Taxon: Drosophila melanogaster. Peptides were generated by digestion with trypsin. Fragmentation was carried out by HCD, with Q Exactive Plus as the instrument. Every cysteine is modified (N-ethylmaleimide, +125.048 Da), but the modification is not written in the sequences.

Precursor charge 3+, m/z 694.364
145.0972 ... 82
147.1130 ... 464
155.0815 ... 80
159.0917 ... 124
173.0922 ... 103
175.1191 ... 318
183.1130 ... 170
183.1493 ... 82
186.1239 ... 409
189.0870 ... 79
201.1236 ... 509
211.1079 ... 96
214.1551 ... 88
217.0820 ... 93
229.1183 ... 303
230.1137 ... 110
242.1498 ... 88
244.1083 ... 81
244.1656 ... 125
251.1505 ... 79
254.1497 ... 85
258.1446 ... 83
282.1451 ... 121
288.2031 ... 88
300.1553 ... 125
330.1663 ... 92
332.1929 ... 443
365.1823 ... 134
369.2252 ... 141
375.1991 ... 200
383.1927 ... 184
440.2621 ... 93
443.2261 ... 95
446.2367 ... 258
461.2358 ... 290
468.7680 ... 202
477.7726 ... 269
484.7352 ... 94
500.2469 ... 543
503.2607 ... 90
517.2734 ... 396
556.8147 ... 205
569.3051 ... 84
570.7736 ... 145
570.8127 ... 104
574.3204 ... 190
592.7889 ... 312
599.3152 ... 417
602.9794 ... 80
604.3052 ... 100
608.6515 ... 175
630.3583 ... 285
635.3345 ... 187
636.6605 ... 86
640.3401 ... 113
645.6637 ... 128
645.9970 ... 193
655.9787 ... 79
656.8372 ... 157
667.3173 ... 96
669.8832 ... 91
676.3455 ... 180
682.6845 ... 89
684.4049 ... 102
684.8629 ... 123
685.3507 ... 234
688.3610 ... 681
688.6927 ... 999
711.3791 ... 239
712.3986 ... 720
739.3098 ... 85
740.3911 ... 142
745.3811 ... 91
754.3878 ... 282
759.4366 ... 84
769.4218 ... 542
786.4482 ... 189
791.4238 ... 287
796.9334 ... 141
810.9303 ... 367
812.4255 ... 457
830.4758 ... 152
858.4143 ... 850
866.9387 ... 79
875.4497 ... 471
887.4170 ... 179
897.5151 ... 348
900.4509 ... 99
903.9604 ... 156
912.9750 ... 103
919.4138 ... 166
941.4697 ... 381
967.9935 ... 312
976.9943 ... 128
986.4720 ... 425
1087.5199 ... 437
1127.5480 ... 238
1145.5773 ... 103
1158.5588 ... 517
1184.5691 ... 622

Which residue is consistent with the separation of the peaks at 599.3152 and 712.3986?
The spacing of 113.0834 matches leucine or isoleucine (L/I), whose residue mass is 113.0841.

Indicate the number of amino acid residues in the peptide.
It contains 18 residues.

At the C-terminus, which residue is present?
Lysine, symbol K.

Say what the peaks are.
147.1130 -> y1 +K, 332.1929 -> y3 +GQ, 461.2358 -> y4 +E, 574.3204 -> y5 +I, 711.3791 -> y6 +H, 812.4255 -> y7 +T, 941.4697 -> y8 +E, 1127.5480 -> y9 +W, 1184.5691 -> y10 +G, 592.7889 -> y10++, 656.8372 -> y11++ +K, 685.3507 -> y12++ +G, 791.4238 -> y14++ +VL, 500.2469 -> b4, 599.3152 -> b5 +V, 712.3986 -> b6 +L, 769.4218 -> b7 +G, 897.5151 -> b8 +K, 477.7726 -> b9++ +G, 570.8127 -> b10++ +W, 635.3345 -> b11++ +E, 754.3878 -> b13++ +TH, 810.9303 -> b14++ +I, 875.4497 -> b15++ +E, 903.9604 -> b16++ +G, 967.9935 -> b17++ +Q, 258.1446 -> y2-NH3, 443.2261 -> y4-H2O, 676.3455 -> y12-H2O++, 468.7680 -> b9-H2O++, 745.3811 -> b13-H2O++, 866.9387 -> b15-NH3++, 684.4049 -> a6, 688.3610 -> prec-H2O+++, 688.6927 -> prec-NH3+++, 186.1239 -> int(GK), 244.1083 -> int(GW), 251.1505 -> int(HI), 159.0917 -> Imm-W

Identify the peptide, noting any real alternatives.
RVEDVLGKGWETHIEGQK (prob. 99%)
Looks chimeric with: EVATQCLAAAER/2 at m/z 693.84, with 175.1191 -> y1, 229.1183 -> b2, 300.1553 -> b3, 375.1991 -> y3, 446.2367 -> y4, 517.2734 -> y5, 630.3583 -> y6, 858.4143 -> y7, 986.4720 -> y8, 1087.5199 -> y9, 1158.5588 -> y10